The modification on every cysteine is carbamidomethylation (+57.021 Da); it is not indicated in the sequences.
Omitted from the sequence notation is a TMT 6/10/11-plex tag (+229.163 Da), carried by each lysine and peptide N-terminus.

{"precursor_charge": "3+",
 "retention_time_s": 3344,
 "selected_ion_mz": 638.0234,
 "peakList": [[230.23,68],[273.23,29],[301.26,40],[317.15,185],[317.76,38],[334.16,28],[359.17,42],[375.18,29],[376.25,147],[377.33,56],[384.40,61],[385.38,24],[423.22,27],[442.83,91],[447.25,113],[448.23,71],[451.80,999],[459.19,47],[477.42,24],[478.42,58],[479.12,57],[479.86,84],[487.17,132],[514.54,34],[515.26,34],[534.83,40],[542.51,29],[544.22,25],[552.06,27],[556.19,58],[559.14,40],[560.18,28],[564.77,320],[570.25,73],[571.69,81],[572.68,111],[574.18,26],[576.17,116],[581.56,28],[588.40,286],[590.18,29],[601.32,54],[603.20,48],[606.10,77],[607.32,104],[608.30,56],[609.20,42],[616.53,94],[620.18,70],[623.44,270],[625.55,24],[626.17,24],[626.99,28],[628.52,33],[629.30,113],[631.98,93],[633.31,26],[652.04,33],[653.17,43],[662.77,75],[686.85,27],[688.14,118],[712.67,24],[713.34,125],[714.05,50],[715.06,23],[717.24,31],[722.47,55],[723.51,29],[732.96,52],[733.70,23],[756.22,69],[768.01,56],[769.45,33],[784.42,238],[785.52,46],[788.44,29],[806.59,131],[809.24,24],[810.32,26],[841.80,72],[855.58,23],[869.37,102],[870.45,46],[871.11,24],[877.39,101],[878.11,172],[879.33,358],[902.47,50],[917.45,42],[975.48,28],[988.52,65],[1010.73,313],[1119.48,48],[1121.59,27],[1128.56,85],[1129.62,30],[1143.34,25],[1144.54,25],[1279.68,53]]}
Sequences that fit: {"AGETPVPEGPDTKR": 0.99}
Precursor error: +0.9 ppm | Intensity explained: 41% | Bonds covered: 7 of 13 | Source protein: Signal recognition particle subunit SRP19 (PAPYR_124, A0ABQ8UUX8) | Taxon: Paratrimastix pyriformis | Observed mass: 1911.048 Da | Stretches of unproven order: G2-E3, P5-V6, P7-E8, G9-D11, T12-K13
Matched peaks:
273.23,a1
301.26,b1
317.15,y3^2
451.80,y6^2
487.17,b3
564.77,y8^2
588.40,b4
616.53,y3-17
633.31,y3
713.34,y11^2
784.42,b6
785.52,b6 isotope
806.59,y13^2
869.37,b13^2
902.47,y6
1010.73,b8
1128.56,y8
1129.62,y8 isotope
1279.68,b11

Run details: Material from Paratrimastix pyriformis was analysed. The sample: material: cells; tmt channels: differential centrifugation subcellular fractions (LOPIT). Protease used: trypsin. The fragmentation method was CID, and the measurements were made on Orbitrap Fusion. Fragments were measured at unit resolution, so match them within 0.5 m/z.